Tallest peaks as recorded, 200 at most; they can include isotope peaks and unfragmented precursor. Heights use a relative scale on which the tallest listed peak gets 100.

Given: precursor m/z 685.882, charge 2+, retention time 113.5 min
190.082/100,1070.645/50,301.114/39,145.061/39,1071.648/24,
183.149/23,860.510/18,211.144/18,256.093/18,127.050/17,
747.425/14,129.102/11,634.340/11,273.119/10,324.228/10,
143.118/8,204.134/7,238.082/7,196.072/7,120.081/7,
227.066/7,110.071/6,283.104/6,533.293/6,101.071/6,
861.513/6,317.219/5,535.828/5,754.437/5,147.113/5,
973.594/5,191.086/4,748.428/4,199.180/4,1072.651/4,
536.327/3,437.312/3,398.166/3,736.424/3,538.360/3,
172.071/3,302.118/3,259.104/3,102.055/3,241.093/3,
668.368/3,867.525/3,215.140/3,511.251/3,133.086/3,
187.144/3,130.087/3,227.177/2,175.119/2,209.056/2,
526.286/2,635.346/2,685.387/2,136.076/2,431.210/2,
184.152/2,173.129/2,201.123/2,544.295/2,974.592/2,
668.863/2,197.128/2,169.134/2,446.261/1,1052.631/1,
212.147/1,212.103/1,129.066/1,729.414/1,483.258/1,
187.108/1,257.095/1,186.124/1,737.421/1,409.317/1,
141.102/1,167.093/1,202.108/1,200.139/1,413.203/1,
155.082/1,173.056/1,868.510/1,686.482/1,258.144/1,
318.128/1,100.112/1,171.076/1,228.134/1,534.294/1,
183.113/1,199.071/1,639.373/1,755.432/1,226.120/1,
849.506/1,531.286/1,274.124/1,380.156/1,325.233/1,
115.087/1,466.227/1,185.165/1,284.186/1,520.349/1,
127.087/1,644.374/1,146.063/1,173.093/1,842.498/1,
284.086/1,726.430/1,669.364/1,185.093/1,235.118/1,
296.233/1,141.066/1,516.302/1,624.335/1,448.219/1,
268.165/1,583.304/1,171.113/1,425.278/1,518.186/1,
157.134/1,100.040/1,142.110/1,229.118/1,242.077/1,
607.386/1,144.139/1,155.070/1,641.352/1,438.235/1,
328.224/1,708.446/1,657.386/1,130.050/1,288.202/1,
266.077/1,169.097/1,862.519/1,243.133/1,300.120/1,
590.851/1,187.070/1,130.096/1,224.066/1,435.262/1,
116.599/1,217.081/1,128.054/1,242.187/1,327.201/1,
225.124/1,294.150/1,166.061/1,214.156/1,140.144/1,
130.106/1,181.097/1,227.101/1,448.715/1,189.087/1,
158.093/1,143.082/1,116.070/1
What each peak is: 147.113 -> y(1) +K, 204.134 -> y(2) +G, 317.219 -> y(3) +L, 446.261 -> y(4) +E, 533.293 -> y(5) +S, 634.340 -> y(6) +T, 747.425 -> y(7) +L, 860.510 -> y(8) +I, 973.594 -> y(9) +I, 1070.645 -> y(10) +P, 535.828 -> y(10)^2+, 173.056 -> b(1) +(+57.02)-D, 301.114 -> b(2) +Q, 398.166 -> b(3) +P, 511.251 -> b(4) +I, 624.335 -> b(5) +I, 129.102 -> y(1)-H2O, 130.087 -> y(1)-NH3, 186.124 -> y(2)-H2O, 187.108 -> y(2)-NH3, 729.414 -> y(7)-H2O, 842.498 -> y(8)-H2O, 1052.631 -> y(10)-H2O, 590.851 -> y(11)-H2O^2+, 283.104 -> b(2)-H2O, 284.086 -> b(2)-NH3, 380.156 -> b(3)-H2O, 145.061 -> a(1), 273.119 -> a(2), 483.258 -> a(4), 143.118 -> internal LG-CO, 171.076 -> internal TS-H2O, 171.113 -> internal LG, 183.149 -> internal PI-CO, 187.144 -> internal LT-CO, 189.087 -> internal TS, 197.128 -> internal LT-H2O, 199.071 -> internal SE-H2O, 199.180 -> internal II-CO, 211.144 -> internal PI, 215.140 -> internal LT, 217.081 -> internal SE, 225.124 -> internal EL-H2O, 226.120 -> internal QP, 227.177 -> internal II, 243.133 -> internal EL, 300.120 -> internal TSE-H2O, 318.128 -> internal TSE, 324.228 -> internal PII, 328.224 -> internal ILT, 431.210 -> internal LTSE, 437.312 -> internal PIIL, 538.360 -> internal PIILT, 101.071 -> imm. Q, 102.055 -> imm. E, 146.063 -> a(1) isotope, 184.152 -> internal PI-CO isotope, 212.147 -> internal PI isotope, 274.124 -> a(2) isotope, 302.118 -> b(2) isotope, 325.233 -> internal PII isotope, 534.294 -> y(5) isotope, 536.327 -> y(10)^2+ isotope, 635.346 -> y(6) isotope, 748.428 -> y(7) isotope, 861.513 -> y(8) isotope, 862.519 -> y(8) 2nd isotope, 974.592 -> y(9) isotope, 1071.648 -> y(10) isotope, 1072.651 -> y(10) 2nd isotope
Peptide call: (+57.02)-DQPIILTSELGK
Conf.: 80%
Runners-up: D(+57.02)QPIILTSELGK (5%)
The doubt is over which residue is modified.
Protein: Interleukin-36 gamma (IL36G, Q9NZH8)
Protein positions: 146-157
Species: Homo sapiens
Precursor neutral mass: 1369.749 Da

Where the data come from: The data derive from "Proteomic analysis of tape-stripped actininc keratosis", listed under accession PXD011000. The sample material stems from Homo sapiens. Cleavage enzyme: trypsin. How were the spectra acquired? On Q Exactive, using HCD.